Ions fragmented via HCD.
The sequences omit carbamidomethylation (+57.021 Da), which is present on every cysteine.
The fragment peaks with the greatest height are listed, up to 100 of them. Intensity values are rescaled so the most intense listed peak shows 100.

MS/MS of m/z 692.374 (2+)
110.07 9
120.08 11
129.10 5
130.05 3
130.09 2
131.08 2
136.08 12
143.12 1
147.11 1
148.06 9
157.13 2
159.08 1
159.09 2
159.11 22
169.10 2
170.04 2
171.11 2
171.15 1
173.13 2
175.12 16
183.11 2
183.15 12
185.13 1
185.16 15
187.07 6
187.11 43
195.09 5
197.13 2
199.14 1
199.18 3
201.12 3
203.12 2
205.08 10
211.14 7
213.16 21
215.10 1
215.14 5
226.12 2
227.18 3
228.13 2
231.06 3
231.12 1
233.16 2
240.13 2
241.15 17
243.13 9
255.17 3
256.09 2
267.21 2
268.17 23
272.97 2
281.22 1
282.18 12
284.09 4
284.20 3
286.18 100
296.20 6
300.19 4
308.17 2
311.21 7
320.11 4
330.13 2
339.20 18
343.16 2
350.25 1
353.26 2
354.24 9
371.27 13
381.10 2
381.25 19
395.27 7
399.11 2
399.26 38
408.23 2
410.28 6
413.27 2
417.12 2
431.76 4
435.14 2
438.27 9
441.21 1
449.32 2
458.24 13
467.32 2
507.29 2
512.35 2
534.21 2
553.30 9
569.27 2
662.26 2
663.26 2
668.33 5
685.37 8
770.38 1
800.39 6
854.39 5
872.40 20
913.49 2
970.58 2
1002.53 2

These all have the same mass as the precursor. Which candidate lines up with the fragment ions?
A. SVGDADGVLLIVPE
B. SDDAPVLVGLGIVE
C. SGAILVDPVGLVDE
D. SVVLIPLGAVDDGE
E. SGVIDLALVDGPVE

D

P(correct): 0.99
Ion assignments: 130.05 is y1-H2O | 143.12 is int LG-CO | 148.06 is y1 | 159.11 is a2 | 169.10 is b2-H2O | 171.11 is int LG | 171.15 is int VV-CO | 183.15 is int IP-CO | 185.16 is int VL-CO | 187.07 is y2-H2O | 187.11 is b2 | 199.14 is int VV | 199.18 is int LI-CO | 205.08 is y2 | 211.14 is int IP | 213.16 is int VL | 215.10 is int VD | 227.18 is int LI | 228.13 is int GAV | 231.06 is int DD | 268.17 is b3-H2O | 286.18 is b3 | 320.11 is y3 | 330.13 is int VDD | 339.20 is int PLGA | 343.16 is int GAVD | 371.27 is a4 | 381.25 is b4-H2O | 399.26 is b4 | 417.12 is y4-H2O | 435.14 is y4 | 438.27 is int PLGAV | 512.35 is b5 | 534.21 is y5 | 553.30 is int PLGAVD | 662.26 is y7 | 854.39 is y9-H2O | 872.40 is y9